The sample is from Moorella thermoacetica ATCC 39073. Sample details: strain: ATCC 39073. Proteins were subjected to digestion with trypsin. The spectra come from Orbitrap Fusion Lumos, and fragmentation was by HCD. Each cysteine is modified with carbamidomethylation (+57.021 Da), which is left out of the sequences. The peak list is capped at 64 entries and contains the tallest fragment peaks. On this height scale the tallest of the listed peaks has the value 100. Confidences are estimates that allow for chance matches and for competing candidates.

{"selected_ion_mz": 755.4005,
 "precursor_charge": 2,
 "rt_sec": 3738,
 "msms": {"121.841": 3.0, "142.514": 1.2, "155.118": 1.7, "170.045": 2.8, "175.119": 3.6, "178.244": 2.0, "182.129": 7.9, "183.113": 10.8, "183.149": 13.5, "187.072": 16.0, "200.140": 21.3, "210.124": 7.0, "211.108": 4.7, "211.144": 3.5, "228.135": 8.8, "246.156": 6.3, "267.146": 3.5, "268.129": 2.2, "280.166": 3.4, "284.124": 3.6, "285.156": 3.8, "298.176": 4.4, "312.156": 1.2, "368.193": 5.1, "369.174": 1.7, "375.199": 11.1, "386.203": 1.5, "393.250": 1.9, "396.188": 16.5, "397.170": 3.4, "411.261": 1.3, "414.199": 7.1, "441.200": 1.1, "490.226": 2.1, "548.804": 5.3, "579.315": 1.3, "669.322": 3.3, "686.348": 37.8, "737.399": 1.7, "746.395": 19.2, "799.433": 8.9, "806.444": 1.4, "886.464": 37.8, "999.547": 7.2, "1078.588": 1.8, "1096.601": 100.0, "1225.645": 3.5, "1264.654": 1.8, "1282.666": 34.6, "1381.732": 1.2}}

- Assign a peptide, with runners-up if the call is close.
  QVGEPISLPVDEAR
Confidence in the match: 0.99

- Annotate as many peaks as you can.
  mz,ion
175.12,y1
183.15,PI-CO internal
187.07,GE internal
200.14,a2
210.12,b2-H2O
211.11,b2-NH3
211.14,PI internal
228.14,b2
246.16,y2
267.15,b3-H2O
268.13,b3-NH3
280.17,PIS-H2O internal
284.12,GEP internal
285.16,b3
298.18,PIS internal
312.16,PVD internal
375.20,y3
386.20,a4
396.19,b4-H2O
397.17,b4-NH3
411.26,PISL internal
414.20,b4
441.20,PVDE internal
490.23,y4
548.80,y10++
669.32,y6-NH3
686.35,y6
746.40,prec-H2O++
799.43,y7
806.44,b8-H2O
886.46,y8
999.55,y9
1078.59,y10-H2O
1096.60,y10
1225.65,y11
1264.65,b12
1282.67,y12
1381.73,y13

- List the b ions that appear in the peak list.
  b2, b3, b4 and b12.

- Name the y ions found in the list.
  y1, y2, y3, y4, y6, y7, y8, y9, y10, y11, y12 and y13.